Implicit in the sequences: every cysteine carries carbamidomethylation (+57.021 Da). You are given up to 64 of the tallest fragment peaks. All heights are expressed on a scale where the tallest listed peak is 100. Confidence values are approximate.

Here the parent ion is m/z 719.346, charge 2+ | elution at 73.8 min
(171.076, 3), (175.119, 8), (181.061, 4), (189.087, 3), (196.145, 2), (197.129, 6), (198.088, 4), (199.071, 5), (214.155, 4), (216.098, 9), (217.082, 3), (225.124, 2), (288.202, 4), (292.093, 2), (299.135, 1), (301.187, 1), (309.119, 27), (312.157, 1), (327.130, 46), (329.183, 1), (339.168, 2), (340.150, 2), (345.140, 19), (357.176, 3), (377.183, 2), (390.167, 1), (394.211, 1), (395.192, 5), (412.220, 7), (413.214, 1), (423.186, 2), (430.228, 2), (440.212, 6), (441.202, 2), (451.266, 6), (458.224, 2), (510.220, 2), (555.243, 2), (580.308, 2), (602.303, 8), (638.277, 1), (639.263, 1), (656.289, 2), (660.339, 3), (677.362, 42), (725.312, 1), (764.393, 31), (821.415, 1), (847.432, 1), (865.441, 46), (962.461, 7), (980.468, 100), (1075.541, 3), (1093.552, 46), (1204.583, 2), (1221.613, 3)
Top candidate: ESQIDTSPEYLR, probability 0.99
Modified residues: none
Chemical formula: C61H96N16O24
Calculated monoisotopic mass: 1436.6783 Da
Intensity explained: 84%
Cleavages seen: 10 of 11
Source protein: Indole-3-glycerol phosphate synthase (trpC, O67657)
Position in protein: 12-23
Protein's organism: Aquifex aeolicus
Stretches of unproven order: E1-S2
Peak identities: y1 (175.119); a2 (189.087); internal SQ-H2O (198.088); b2-H2O (199.071); internal SQ (216.098); b2 (217.082); y2 (288.202); b3-H2O (327.130); internal SQI (329.183); b3 (345.140); internal QID (357.176); internal PEY (390.167); a4 (430.228); b4-H2O (440.212); b4-NH3 (441.202); y3 (451.266); b4 (458.224); b5-H2O (555.243); y4 (580.308); y10-H2O²⁺ (602.303); b6-H2O (656.289); y5-NH3 (660.339); y5 (677.362); y6 (764.393); y7-H2O (847.432); y7 (865.441); y8-H2O (962.461); y8 (980.468); y9-H2O (1075.541); y9 (1093.552); y10-NH3 (1204.583); y10 (1221.613)

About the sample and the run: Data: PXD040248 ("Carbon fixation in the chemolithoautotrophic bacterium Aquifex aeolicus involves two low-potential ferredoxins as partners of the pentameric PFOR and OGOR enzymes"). Taxonomy: Aquifex aeolicus. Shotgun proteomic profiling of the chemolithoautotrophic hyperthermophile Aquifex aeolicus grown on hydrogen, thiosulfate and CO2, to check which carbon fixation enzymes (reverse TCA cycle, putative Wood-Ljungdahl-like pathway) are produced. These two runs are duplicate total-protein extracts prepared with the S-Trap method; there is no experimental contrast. The sample: strain: VF5; material: cells; medium: SME mineral medium with thiosulfate under H2/CO2; time: late exponential phase; extract: total protein extract (5% SDS), S-Trap digestion. Enzyme used for proteolysis: trypsin. Instrument and fragmentation method: Q Exactive, HCD.